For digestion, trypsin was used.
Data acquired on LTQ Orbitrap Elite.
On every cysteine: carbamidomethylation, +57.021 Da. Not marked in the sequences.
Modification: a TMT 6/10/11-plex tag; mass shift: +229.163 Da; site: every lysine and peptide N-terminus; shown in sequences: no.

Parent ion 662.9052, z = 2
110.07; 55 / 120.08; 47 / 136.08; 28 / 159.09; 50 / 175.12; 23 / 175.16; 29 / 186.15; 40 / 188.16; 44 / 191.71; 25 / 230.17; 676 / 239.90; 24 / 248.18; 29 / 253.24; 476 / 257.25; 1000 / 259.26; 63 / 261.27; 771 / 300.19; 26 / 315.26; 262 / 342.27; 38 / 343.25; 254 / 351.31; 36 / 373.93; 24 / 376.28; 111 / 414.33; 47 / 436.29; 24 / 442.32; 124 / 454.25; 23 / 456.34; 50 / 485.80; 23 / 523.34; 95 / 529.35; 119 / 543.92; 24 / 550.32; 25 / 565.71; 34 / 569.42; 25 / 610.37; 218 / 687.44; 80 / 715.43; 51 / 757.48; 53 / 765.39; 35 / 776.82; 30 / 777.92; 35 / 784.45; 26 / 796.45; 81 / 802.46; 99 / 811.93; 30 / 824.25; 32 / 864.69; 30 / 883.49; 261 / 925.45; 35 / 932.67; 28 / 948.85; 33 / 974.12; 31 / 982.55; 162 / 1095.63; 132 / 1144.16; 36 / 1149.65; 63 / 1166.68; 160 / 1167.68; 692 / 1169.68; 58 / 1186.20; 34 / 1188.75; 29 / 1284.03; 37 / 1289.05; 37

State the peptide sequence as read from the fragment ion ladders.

The 2+ precursor at m/z 662.9052 corresponds to a neutral mass of 1323.796 Da.

y ladder as read from the C-terminus, with water plus a proton (19.018) as the base:
y1 376.28: +357.26 = K(+229.16)
y2 523.34: +147.06 = F
y3 610.37: +87.03 = S
y4 796.45: +186.08 = W
y5 883.49: +87.04 = S
y6 982.55: +99.06 = V
Spacing between the final y ion and MH+: 342.25 = L/I with the terminal +229.16

Reading from the N-terminal end, the b series starts at a proton (1.007):
b1 343.25: +342.24 = L/I with the terminal +229.16
b2 442.32: +99.07 = V
b3 529.35: +87.03 = S
b4 715.43: +186.08 = W
b5 802.46: +87.03 = S
Remainder from the last b ion to MH+ minus water: 504.33 = a mass that would fit F + K(+229.16)

The peptide IVSWSFK is the match, with a theoretical mass of 1323.796 Da. The masses do not tell L from I, so that choice is not read from the ladders.

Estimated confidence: 99%
Explained peaks: F immonium at 120.08, W immonium at 159.09, tag ion at 230.17, a1 at 315.26, b1 at 343.25, y1 at 376.28, a2 at 414.33, b2 at 442.32, y2 at 523.34, b3 at 529.35, y3 at 610.37, a4 at 687.44, b4 at 715.43, b5-H2O at 784.45, y4 at 796.45, b5 at 802.46, y5 at 883.49, y6 at 982.55